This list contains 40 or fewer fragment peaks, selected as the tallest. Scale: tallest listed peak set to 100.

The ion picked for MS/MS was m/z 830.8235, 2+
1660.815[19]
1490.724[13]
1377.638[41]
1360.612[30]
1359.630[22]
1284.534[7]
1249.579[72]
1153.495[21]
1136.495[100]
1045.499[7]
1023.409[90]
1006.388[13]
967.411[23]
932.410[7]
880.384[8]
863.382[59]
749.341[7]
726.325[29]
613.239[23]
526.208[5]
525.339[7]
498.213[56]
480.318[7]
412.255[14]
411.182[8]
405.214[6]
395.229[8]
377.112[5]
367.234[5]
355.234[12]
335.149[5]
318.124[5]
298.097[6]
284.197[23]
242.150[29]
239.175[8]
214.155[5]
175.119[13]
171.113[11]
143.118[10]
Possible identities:
1) TDC(+57.02)MWSMWEQMR, probability 90%
Modifications: carbamidomethylation on C3 | Mass error: +1.3 ppm | Matched intensity: 10% | Bonds covered: 6 of 11 | From protein: Uncharacterized protein (g.16131, A0A1B6GRR8) | Residues the ladder does not order: T1-C3, W8-M11
Matched peaks: y1 (175.12), b3 (377.11), y5 (749.34), y6 (880.38), y7 (967.41), y8 (1153.50), y9 (1284.53)
Further peaks fit a co-eluting peptide: GLIQLLC(+57.02)HLDYC(+57.02)R [z=2] - b2 (171.11), b3 (284.20), y2 (335.15), b4 (412.26), y3 (498.21), b5 (525.34), y4 (613.24), y5 (726.33), y6 (863.38), y7 (1023.41), y8 (1136.50), y9 (1249.58), y10 (1377.64), y11 (1490.72)

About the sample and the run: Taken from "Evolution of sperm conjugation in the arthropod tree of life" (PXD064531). Conditions of this sample: organism: Cuerna striata; material: spermatostyles (pooled from several males); extract: SDS-PAGE gel slice, in-gel tryptic digest; fraction: gel slice 2. Digestion protease: trypsin. Mass spectrometer: Orbitrap Fusion Lumos.